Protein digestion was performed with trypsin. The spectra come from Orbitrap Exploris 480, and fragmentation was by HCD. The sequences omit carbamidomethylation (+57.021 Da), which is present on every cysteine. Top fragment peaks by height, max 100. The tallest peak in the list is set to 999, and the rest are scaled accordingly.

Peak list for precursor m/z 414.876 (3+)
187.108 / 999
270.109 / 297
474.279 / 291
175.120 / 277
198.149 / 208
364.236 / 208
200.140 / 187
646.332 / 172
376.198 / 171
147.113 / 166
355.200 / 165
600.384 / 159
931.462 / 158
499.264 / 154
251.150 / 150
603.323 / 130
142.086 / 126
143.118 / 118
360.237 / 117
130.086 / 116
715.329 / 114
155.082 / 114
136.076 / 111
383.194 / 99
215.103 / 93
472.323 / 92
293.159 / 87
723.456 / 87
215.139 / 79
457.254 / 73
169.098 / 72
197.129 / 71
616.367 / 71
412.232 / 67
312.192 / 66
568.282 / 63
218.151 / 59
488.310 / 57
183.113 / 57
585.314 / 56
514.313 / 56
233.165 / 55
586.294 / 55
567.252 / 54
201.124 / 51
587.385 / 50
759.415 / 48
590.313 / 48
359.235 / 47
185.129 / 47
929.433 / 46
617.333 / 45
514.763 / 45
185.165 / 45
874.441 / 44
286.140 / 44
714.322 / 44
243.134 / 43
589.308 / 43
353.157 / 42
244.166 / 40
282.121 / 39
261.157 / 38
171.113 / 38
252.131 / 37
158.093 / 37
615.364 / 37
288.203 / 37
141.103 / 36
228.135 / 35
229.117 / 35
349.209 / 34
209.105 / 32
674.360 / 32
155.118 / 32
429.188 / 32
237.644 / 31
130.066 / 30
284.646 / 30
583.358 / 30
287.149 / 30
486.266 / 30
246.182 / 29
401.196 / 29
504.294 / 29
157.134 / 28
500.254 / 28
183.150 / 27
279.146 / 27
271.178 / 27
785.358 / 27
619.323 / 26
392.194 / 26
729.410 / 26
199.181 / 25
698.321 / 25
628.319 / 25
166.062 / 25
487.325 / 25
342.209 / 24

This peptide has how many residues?
12 residues.

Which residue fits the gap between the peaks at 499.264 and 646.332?
The spacing comes out at 147.068. That corresponds to phenylalanine (F), residue mass 147.068.

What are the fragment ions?
- 130.086: y1-NH3
- 147.113: y1
- 187.108: a2
- 200.140: y2-H2O
- 201.124: y2-NH3
- 215.103: b2
- 218.151: y2
- 270.109: int PGD
- 282.121: int SGH
- 286.140: int GDI
- 353.157: int SGHA
- 383.194: int PGDI
- 412.232: y4
- 429.188: int FSGH
- 499.264: y5
- 514.763: y10^2
- 628.319: y6-H2O
- 646.332: y6
- 759.415: y7
- 874.441: y8
- 931.462: y9

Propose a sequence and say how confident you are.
{"DVPGDIFSGHAK": "near certain"}
Probably mixed in: LHLPPGLDVNDHTTK [z=4] - b2 251.150, y3 349.209, b3 364.236, y4 486.266, b6 615.364, y8 929.433